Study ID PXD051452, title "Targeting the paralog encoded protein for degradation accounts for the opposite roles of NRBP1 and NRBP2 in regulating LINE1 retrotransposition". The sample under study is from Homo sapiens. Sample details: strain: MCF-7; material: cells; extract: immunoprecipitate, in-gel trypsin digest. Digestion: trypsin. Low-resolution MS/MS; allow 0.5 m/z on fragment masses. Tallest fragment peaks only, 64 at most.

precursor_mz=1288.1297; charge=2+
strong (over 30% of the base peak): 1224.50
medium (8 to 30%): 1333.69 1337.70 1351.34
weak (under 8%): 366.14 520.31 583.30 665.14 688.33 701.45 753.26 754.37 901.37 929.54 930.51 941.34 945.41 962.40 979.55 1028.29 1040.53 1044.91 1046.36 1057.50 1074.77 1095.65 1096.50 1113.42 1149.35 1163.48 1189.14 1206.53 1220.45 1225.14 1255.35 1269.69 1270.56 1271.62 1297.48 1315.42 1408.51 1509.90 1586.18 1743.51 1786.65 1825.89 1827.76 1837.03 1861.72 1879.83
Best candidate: STATTPTATSFTAIPSSSLGTTW[Dioxidation]TR, 35%
Fragment ions: 1224.50 = y11, 1333.69 = b14-18, 1351.34 = b14, 1337.70 = y12, 1220.45 = b13-18, 1408.51 = y13, 1057.50 = y20^2+, 753.26 = y6, 1509.90 = y14, 1206.53 = y11-18, 754.37 = y6 13C, 1879.83 = b20